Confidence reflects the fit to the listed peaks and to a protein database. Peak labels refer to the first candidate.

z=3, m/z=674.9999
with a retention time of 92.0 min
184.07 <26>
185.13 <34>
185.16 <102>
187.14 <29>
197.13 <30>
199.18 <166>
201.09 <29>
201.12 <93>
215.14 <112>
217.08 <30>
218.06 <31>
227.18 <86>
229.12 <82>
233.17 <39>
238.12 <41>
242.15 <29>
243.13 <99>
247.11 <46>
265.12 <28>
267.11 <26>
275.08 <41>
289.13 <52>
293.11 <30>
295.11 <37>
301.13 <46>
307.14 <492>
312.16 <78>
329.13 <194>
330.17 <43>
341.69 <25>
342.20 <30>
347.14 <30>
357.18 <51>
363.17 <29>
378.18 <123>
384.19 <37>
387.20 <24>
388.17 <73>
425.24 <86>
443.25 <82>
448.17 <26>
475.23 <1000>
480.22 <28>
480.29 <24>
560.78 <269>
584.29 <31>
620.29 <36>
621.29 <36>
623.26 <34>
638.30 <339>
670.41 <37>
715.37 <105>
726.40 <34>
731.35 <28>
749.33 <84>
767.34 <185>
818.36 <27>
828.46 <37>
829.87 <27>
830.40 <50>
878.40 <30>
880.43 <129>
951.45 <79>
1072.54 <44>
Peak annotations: 307.14 = y2 +C[+57.0215]K; 378.18 = y3 +A; 475.23 = y4 +P; 238.12 = y4^2; 638.30 = y5 +Y; 767.34 = y6 +E; 880.43 = y7 +L; 951.45 = y8 +A; 227.18 = b2 +LL; 342.20 = b3 +D; 443.25 = b4 +T; 830.40 = b8; 1072.54 = b10 +LE; 289.13 = y2-H2O; 749.33 = y6-H2O; 425.24 = b4-H2O; 199.18 = a2; 185.13 = AL internal; 187.14 = TL-CO internal; 197.13 = TL-H2O internal; 201.09 = EA internal; 201.12 = LD-CO internal; 215.14 = TL internal; 217.08 = DT internal; 218.06 = GC[+57.0215] internal; 229.12 = LD internal; 243.13 = LE internal; 265.12 = EY-CO internal; 275.08 = GC[+57.0215]G internal; 293.11 = EY internal; 312.16 = LDT-H2O internal; 329.13 = PAC[+57.0215] internal; 330.17 = LDT internal; 388.17 = LGC[+57.0215]G internal
Top hit: LLDTLGC[+57.0215]GLEALEYPAC[+57.0215]K
Confidence: 99%
Other contenders: n/a
Mods: carbamidomethylation on C7 and carbamidomethylation on C17
Chemical formula: C88H143N21O29S2
Theoretical neutral mass: 2021.9802 Da
Share of listed intensity explained: 75%
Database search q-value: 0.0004

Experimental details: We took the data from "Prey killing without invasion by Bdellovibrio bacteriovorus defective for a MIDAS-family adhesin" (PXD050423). Sample conditions: organism: Escherichia coli prey with Bdellovibrio bacteriovorus predator; strain: B. bacteriovorus HD100 Δbd0875 on E. coli S17-1; material: empty bdelloplasts enriched by Percoll gradient; genotype: predator deletion of bd0875 (MIDAS adhesin). The proteins had been digested by trypsin. How were the spectra acquired? On Q Exactive, using HCD.